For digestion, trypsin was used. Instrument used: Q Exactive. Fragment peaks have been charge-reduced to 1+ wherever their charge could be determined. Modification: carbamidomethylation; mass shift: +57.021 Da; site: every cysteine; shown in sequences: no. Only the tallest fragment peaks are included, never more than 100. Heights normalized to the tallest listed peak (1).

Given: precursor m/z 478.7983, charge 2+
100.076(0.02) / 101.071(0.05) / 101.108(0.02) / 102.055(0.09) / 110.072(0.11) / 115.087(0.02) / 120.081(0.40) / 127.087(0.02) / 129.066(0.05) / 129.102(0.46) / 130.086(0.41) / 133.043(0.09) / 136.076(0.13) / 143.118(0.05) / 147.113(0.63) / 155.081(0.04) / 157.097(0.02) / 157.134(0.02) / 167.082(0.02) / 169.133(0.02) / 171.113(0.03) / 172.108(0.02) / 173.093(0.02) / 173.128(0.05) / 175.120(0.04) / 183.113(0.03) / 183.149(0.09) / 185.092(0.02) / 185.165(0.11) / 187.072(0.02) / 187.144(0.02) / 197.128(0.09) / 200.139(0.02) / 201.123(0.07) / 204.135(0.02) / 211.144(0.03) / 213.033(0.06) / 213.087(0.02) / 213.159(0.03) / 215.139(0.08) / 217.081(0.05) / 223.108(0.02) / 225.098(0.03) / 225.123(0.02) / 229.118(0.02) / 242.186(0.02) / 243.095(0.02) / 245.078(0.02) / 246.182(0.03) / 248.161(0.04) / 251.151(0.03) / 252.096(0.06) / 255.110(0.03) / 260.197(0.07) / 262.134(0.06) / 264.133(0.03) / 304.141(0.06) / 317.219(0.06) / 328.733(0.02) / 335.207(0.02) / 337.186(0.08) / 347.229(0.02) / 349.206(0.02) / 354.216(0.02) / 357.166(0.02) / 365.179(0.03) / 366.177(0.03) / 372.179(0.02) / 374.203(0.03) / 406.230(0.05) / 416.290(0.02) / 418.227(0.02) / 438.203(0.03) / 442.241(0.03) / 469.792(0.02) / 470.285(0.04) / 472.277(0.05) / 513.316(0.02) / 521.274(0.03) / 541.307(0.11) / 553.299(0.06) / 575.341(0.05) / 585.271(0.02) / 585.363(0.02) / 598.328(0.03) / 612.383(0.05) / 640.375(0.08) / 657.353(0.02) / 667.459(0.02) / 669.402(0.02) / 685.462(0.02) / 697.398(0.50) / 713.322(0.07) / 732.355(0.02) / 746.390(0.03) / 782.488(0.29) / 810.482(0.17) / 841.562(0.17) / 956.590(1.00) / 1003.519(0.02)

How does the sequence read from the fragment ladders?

Taking the precursor at m/z 478.7983 with its charge of 2+, we get a neutral mass of 955.582 Da.

y ladder from the C-terminus, baseline water + proton = 19.018:
y1 147.113: +128.095 = K
y2 260.197: +113.084 = L/I
y3 317.219: +57.022 = G
y4 416.290: +99.071 = V
y(n) 685.462: +269.172 = a gap (could be L/I + R, in either order)
y(n) 841.562: +156.100 = R
Subtracting the last y ion from MH+: 115.03 = D

b series, read from the N-terminus, starting from a proton (1.007):
b(n) 442.241: +441.234 = an open gap
b(n) 541.307: +99.066 = V
b(n) 640.375: +99.068 = V
b(n) 697.398: +57.023 = G
b(n) 810.482: +113.084 = L/I
MH+ - H2O - last b ion: 128.10 = K

From b 442.241, y 685.462 and the neutral mass: 170.11 = a gap (could be A + V, or G + L/I, in either order)

Putting the steps together: DR<170.11>VVGLK. This is not a full sequence. L is written for L/I.

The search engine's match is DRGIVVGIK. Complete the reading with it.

170.11 = GI (calculated 170.106)
Total: 955.581 Da calculated, 955.582 Da from the precursor.

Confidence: very strong, 99%
What each peak is: 101.108 is immonium K | 129.102 is y1-H2O | 130.086 is y1-NH3 | 147.113 is y1 | 242.186 is y2-H2O | 255.110 is b2-NH3 | 260.197 is y2 | 317.219 is y3 | 349.206 is b7^2 | 416.290 is y4 | 442.241 is b4 | 469.792 is parent-H2O^2 | 470.285 is parent-NH3^2 | 513.316 is a5 | 541.307 is b5 | 612.383 is a6 | 640.375 is b6 | 669.402 is a7 | 685.462 is y7 | 697.398 is b7 | 782.488 is a8 | 810.482 is b8 | 841.562 is y8 | 956.590 is parent